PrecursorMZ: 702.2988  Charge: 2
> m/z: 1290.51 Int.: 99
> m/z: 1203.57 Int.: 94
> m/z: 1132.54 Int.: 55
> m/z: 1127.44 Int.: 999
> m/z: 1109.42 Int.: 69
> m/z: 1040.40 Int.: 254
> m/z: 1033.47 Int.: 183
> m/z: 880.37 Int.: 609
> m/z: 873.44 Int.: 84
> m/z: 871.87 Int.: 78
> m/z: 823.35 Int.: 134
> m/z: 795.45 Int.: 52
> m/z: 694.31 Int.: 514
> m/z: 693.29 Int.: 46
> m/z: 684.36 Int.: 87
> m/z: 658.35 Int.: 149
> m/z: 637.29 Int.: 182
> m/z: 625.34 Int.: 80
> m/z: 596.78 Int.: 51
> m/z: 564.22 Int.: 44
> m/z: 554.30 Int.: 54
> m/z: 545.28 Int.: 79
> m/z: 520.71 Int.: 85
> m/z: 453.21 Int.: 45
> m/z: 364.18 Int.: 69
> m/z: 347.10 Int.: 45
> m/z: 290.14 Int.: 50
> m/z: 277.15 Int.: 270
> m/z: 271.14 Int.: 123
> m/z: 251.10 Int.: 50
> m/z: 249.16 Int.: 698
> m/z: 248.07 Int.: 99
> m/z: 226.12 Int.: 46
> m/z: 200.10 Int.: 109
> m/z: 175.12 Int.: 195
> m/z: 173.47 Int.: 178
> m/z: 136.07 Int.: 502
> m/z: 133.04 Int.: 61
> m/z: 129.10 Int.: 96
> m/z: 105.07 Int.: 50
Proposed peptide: LYSC(+57.02)GEGPSYDR (near certain)
Modified residues: carbamidomethylation on C4 | Formula: C59H86N16O22S | Calculated mass: 1402.5823 Da | Precursor error: +0.5 ppm | Matched intensity: 76% | Cleavages seen: 10 of 11 | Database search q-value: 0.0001 | Protein match: glutathione transferase (ROHU_018501, A0A498LT46) | Location: 65-76
Annotated peaks:
> m/z: 1290.51 Int.: 99 "y11"
> m/z: 1203.57 Int.: 94 "unknown"
> m/z: 1132.54 Int.: 55 "unknown"
> m/z: 1127.44 Int.: 999 "y10"
> m/z: 1109.42 Int.: 69 "y10-H2O"
> m/z: 1040.40 Int.: 254 "y9"
> m/z: 1033.47 Int.: 183 "unknown"
> m/z: 880.37 Int.: 609 "y8"
> m/z: 873.44 Int.: 84 "unknown"
> m/z: 871.87 Int.: 78 "unknown"
> m/z: 823.35 Int.: 134 "y7"
> m/z: 795.45 Int.: 52 "unknown"
> m/z: 694.31 Int.: 514 "y6"
> m/z: 693.29 Int.: 46 "p-H2O++"
> m/z: 684.36 Int.: 87 "unknown"
> m/z: 658.35 Int.: 149 "unknown"
> m/z: 637.29 Int.: 182 "y5"
> m/z: 625.34 Int.: 80 "unknown"
> m/z: 596.78 Int.: 51 "unknown"
> m/z: 564.22 Int.: 44 "y10++"
> m/z: 554.30 Int.: 54 "unknown"
> m/z: 545.28 Int.: 79 "unknown"
> m/z: 520.71 Int.: 85 "y9++"
> m/z: 453.21 Int.: 45 "y3"
> m/z: 364.18 Int.: 69 "b3"
> m/z: 347.10 Int.: 45 "int(C(+57.02)GE)"
> m/z: 290.14 Int.: 50 "y2"
> m/z: 277.15 Int.: 270 "b2"
> m/z: 271.14 Int.: 123 "unknown"
> m/z: 251.10 Int.: 50 "int(YS)"
> m/z: 249.16 Int.: 698 "a2"
> m/z: 248.07 Int.: 99 "int(SC(+57.02))"
> m/z: 226.12 Int.: 46 "unknown"
> m/z: 200.10 Int.: 109 "unknown"
> m/z: 175.12 Int.: 195 "y1"
> m/z: 173.47 Int.: 178 "unknown"
> m/z: 136.07 Int.: 502 "Y immonium"
> m/z: 133.04 Int.: 61 "C(cam) immonium"
> m/z: 129.10 Int.: 96 "unknown"
> m/z: 105.07 Int.: 50 "unknown"
Another precursor seems to contribute: AQAVC(+57.02)AEIEQQR, 2+, precursor 701.84. Ions: b2 200.10, b3 271.14, y7 873.44, y8 1033.47, y9 1132.54, y10 1203.57

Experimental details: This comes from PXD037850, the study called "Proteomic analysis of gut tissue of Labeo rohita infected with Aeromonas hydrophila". The biological source of the sample is Labeo rohita. Digestion was done with trypsin. Instrument: Orbitrap Fusion; fragmentation: HCD.